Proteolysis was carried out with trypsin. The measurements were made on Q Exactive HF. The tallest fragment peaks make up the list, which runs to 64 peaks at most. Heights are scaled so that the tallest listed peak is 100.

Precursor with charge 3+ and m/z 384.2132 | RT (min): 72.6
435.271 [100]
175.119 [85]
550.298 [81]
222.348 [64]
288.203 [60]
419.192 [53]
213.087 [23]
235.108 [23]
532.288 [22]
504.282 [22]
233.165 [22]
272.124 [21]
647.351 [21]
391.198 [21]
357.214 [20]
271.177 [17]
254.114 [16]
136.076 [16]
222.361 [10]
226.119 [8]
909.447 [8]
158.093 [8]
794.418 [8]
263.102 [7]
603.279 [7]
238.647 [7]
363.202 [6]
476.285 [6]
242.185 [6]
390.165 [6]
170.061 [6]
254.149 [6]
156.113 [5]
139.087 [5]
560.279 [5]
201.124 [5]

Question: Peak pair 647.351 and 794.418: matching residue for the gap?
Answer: The gap amounts to 147.067; the matching residue is phenylalanine (F) at residue mass 147.068.

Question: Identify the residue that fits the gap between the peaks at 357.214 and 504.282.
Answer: Peak-to-peak difference 147.068; matches phenylalanine (F), residue mass 147.068.

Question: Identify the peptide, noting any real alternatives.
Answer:
1) LKDFPDFIR, very high, 99%

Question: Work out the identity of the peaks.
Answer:
- y(1), 175.119
- y(2), 288.203
- y(3), 435.271
- y(4), 550.298
- y(5), 647.351
- y(6), 794.418
- y(7), 909.447
- b(2), 242.185
- b(3), 357.214
- b(4), 504.282
- y(1)-17, 158.093
- y(2)-17, 271.177
- y(4)-18, 532.288
- a(4), 476.285
- internal-PD, 213.087
- internal-DF-28, 235.108
- internal-DF, 263.102
- internal-KDF, 391.198

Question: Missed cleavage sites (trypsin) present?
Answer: Yes: after K2 (1 in all).